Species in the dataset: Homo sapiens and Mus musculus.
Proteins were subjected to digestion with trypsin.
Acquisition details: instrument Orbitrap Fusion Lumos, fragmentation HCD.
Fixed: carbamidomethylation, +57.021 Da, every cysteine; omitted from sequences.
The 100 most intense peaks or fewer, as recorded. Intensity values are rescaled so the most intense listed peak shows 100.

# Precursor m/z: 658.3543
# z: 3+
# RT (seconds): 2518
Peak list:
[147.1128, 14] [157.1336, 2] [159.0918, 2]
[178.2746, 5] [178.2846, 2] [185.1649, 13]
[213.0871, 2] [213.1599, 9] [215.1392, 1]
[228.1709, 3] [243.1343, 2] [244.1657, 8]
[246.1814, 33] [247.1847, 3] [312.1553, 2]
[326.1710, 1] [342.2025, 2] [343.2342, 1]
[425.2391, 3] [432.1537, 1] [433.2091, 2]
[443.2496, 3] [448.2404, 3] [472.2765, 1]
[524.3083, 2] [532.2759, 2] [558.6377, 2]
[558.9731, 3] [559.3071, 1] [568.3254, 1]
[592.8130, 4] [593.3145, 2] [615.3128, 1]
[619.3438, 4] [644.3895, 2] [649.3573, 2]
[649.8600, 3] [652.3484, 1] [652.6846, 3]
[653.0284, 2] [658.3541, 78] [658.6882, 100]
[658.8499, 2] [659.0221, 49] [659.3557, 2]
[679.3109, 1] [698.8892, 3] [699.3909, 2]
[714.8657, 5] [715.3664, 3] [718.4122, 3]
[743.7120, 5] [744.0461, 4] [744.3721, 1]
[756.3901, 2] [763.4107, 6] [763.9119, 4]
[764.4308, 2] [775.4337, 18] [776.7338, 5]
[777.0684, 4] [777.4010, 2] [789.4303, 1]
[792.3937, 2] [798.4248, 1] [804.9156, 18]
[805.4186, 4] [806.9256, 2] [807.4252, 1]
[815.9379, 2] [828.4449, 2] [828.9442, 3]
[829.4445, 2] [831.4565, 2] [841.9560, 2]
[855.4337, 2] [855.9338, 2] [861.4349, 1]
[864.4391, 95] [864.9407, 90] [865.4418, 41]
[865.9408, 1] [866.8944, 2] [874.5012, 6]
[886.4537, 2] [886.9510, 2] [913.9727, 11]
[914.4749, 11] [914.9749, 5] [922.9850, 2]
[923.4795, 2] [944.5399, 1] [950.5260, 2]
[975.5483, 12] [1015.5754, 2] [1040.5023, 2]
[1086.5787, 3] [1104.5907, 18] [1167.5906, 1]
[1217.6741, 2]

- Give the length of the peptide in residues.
  Length: 17 residues.

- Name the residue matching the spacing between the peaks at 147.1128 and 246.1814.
  The two peaks differ by 99.0686; this matches valine (V), residue mass 99.0684.

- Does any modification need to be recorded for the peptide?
  The answer is no.

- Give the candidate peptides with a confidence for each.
  ALDVCRRAIEIVESDVK
Est. probability: 0.99

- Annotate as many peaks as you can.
  y(1) (147.1128); y(2) (246.1814); y(4) (448.2404); y(7) (789.4303); y(14)^3 (558.6377); b(10)^2 (592.8130); b(11)^2 (649.3573); b(12)^2 (698.8892); b(13)^2 (763.4107); b(14)^2 (806.9256); b(15)^2 (864.4391); b(16)^2 (913.9727); y(2)-H2O (228.1709); y(14)-H2O^2 (828.4449); y(14)-NH3^2 (828.9442); y(15)-NH3^2 (886.4537); b(10)-NH3 (1167.5906); b(15)-H2O^2 (855.4337); b(15)-NH3^2 (855.9338); a(2) (157.1336); parent-H2O^3 (652.3484); parent-NH3^3 (652.6846); parent^3 (658.3541); int(IE-CO) (215.1392); int(IE) (243.1343); y(2)+i (247.1847); y(14)^3+i (558.9731); y(14)^3+2i (559.3071); b(10)^2+i (593.3145); b(11)^2+i (649.8600); parent^3+i (658.6882); parent^3+2i (659.0221); parent^3+3i (659.3557); b(12)^2+i (699.3909); b(13)^2+i (763.9119); b(14)^2+i (807.4252); y(14)-NH3^2+i (829.4445); b(15)^2+i (864.9407); b(15)^2+2i (865.4418); b(15)^2+3i (865.9408); y(15)-NH3^2+i (886.9510); b(16)^2+i (914.4749); b(16)^2+2i (914.9749)
Likely interfering peptide: VLETVGVFEVPK/2 at m/z 658.88, with b(2) (213.1599); y(2) (244.1657); b(3) (342.2025); y(3) (343.2342); b(4) (443.2496); y(4) (472.2765); y(5) (619.3438); y(6) (718.4122); y(7) (775.4337); y(8) (874.5012); y(9) (975.5483); y(10) (1104.5907); y(11) (1217.6741)